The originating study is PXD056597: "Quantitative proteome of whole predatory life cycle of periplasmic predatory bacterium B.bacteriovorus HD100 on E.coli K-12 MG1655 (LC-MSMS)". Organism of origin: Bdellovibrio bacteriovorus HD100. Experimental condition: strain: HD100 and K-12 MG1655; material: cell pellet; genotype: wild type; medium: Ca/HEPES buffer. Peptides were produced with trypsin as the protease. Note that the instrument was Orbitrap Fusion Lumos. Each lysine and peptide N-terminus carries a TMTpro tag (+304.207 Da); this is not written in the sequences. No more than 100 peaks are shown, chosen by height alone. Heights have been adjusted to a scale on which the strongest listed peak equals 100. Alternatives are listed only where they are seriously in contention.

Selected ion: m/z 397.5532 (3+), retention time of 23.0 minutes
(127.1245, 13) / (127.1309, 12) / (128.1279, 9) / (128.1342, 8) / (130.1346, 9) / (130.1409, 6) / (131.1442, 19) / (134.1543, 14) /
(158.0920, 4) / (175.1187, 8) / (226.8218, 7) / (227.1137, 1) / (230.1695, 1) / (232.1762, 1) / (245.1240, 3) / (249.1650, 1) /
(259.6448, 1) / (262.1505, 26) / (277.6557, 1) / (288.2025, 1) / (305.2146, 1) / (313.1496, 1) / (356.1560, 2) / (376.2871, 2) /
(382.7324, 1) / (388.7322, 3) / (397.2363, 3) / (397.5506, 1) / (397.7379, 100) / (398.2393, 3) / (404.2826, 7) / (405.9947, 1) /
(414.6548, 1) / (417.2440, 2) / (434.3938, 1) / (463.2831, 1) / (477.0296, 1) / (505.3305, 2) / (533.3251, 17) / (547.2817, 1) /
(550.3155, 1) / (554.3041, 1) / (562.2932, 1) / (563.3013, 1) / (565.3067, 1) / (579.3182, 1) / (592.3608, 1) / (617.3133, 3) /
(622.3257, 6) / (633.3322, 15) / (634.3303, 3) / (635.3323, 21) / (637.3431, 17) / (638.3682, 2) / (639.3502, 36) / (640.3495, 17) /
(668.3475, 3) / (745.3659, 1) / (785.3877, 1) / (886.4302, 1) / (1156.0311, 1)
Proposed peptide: TGSSHELR (firm, 99%)
Elemental formula: C43[13C]7H84N14[15N]2O17; Monoisotopic mass: 1189.6376 Da; Error: +0.2 ppm; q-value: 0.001; From protein: Uncharacterized protein (Bd3879, Q6MGP5); Position in protein: 132-139; Observed mass: 1189.638 Da
Peak annotations: y1 (175.1187), y2 (288.2025), y3 (417.2440), y4 (554.3041), y4 2+ (277.6557), y7 (785.3877), b2 (463.2831), b3 (550.3155), b4 (637.3431), y1-NH3 (158.0920), precursor 3+ (397.5506), intact tag (305.2146), tag reporter (127.1245), tag reporter (127.1309), tag reporter (128.1279), tag reporter (128.1342), tag reporter (130.1346), tag reporter (130.1409), tag reporter (131.1442), tag reporter (134.1543)